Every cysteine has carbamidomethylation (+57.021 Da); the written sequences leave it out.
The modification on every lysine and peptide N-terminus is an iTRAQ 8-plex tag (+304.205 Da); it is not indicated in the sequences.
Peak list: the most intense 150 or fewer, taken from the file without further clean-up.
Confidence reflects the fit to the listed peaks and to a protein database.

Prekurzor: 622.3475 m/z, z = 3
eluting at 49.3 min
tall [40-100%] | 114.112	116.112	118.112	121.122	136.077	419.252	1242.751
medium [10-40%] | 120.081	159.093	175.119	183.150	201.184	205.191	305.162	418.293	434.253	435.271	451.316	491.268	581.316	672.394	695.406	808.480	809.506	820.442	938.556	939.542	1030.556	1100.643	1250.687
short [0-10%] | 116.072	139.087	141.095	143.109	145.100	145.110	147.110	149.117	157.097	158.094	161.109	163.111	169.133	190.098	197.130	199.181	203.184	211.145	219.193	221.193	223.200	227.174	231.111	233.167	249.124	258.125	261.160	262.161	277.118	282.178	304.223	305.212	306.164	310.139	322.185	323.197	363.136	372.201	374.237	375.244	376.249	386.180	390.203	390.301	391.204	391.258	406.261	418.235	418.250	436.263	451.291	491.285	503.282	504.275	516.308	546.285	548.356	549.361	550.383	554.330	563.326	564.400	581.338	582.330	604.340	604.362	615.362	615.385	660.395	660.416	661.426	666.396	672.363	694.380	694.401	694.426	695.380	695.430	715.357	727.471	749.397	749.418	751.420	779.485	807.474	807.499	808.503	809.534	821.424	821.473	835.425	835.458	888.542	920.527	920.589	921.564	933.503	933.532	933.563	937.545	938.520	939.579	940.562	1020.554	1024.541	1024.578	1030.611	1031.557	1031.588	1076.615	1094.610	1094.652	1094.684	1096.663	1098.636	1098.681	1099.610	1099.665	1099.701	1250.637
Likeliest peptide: NPVGYPLAWQFLR
Assignment confidence: 98%
Other possibilities: nothing close
Modified residues: only the fixed ones
Formula: C83[13C]7H133N22[15N]O20
Theoretical neutral mass: 1864.0302 Da
Error: -5.1 ppm
Matched intensity: 37%
Order taken from the database: F11-L12
What each peak is:
b1: 419.252
reporter ion: 121.122
reporter ion: 114.112
reporter ion: 118.112
reporter ion: 116.112
imm. Y: 136.077
y1: 175.119
b4: 672.394
y6: 820.442
y3: 435.271
imm. W: 159.093
y10: 1250.687
b2: 516.308
b5: 835.458
y3-NH3: 418.250
y5: 749.418
y7: 933.532
y4: 563.326
whole tag: 305.212
y1-NH3: 158.094
b8-H2O: 1098.636
a1: 391.258
int PLA: 282.178
b8-NH3: 1099.610
b3: 615.385
int AWQ: 386.180

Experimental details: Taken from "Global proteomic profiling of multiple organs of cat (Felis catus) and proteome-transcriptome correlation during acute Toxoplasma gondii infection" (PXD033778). The sample analysed here came from Felis catus. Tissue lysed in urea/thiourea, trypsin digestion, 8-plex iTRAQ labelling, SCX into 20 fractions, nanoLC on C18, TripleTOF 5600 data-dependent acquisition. The sample: time: 7 days post-infection. The sample was digested using trypsin. Source instrument: TripleTOF 5600.